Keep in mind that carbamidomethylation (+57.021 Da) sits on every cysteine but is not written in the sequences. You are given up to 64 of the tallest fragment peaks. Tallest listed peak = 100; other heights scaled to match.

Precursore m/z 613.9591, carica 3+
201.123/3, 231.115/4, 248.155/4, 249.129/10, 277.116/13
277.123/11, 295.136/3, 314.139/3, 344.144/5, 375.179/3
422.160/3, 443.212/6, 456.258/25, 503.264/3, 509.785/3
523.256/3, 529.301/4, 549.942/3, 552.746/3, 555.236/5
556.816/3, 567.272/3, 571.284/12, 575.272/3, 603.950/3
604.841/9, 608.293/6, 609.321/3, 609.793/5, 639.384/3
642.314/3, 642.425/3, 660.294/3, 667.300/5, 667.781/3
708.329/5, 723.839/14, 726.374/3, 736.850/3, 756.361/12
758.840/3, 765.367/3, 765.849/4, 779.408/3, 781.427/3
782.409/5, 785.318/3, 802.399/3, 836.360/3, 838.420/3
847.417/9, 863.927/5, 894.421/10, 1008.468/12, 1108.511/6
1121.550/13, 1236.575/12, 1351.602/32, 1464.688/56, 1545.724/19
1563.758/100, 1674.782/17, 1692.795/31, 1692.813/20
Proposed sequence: FEVIDDLNHWDHATK, probability 0.99
Formula: C83H118N22O26
Theoretical neutral mass: 1838.8588 Da
Mass error: -1.8 ppm
Share of listed intensity explained: 62%
Protein: Retroviral-like aspartic protease 1 (Asprv1, Q09PK2)
Location: 119-133
Taxon: Mus musculus
Precursor neutral mass: 1838.855 Da
Stretches of unproven order: H9-W10, H12-K15
Peak identities: 277.116 [b2]; 344.144 [IDD internal]; 443.212 [VIDD internal]; 456.258 [y4]; 571.284 [y5]; 609.793 [y10-H2O++]; 667.300 [y11-H2O++]; 723.839 [y12-H2O++]; 894.421 [y7]; 1008.468 [y8]; 1121.550 [y9]; 1236.575 [y10]; 1351.602 [y11]; 1464.688 [y12]; 1563.758 [y13]; 1674.782 [y14-H2O]; 1692.795 [y14]

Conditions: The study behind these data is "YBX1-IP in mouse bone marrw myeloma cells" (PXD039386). In terms of species, the sample is from Mus musculus. Experimental condition: material: bone marrow myeloma cells; treatment: immunoprecipitation with anti-YBX1 antibody; extract: YBX1 immunoprecipitate, in-gel trypsin digest. Proteins were subjected to digestion with trypsin. Recorded with CID fragmentation (instrument: Q Exactive HF).